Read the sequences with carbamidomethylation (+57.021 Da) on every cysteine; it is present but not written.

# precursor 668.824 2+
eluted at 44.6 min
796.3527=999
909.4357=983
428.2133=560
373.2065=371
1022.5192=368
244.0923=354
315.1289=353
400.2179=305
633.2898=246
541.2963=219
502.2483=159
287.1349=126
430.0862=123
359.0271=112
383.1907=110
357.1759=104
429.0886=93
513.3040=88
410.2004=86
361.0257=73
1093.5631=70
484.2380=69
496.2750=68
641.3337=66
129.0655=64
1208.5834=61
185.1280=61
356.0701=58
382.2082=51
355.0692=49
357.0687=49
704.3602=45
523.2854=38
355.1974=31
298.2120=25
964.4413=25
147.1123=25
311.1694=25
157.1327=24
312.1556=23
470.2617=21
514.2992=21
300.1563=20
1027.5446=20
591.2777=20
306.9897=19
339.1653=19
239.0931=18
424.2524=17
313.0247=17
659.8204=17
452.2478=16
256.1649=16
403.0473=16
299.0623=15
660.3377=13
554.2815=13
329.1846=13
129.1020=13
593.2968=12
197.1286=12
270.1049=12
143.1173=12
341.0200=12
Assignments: y1 +K 147.1123 | y3 +PE 373.2065 | y4 +E 502.2483 | y5 +M 633.2898 | y6 +Y 796.3527 | y7 +I 909.4357 | y8 +L 1022.5192 | y9 +A 1093.5631 | y10 +D 1208.5834 | b2 +AG 129.0655 | b3 +D 244.0923 | b4 +A 315.1289 | b5 +L 428.2133 | b6 +I 541.2963 | b7 +Y 704.3602 | b9 +ME 964.4413 | y1-H2O 129.1020 | y3-H2O 355.1974 | y4-H2O 484.2380 | b5-H2O 410.2004 | b6-H2O 523.2854 | a4 287.1349 | a5 400.2179 | a6 513.3040 | precursor-H2O^2+ 659.8204 | internal-AL-CO 157.1327 | internal-AL 185.1280 | internal-ALI 298.2120 | internal-DAL 300.1563 | internal-GDAL 357.1759
Likeliest peptide: AGDALIYMEPEK
Confidence: near certain, 99%
Modifications: none | Monoisotopic mass: 1335.6381 Da | Matched intensity: 83% | Bonds covered: 9 of 11 | From protein: Leucine--tRNA ligase, cytoplasmic (LARS1, Q9P2J5) | Location: 501-512 | Protein's organism: Homo sapiens

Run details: organism=Homo sapiens. Fragmentation by HCD.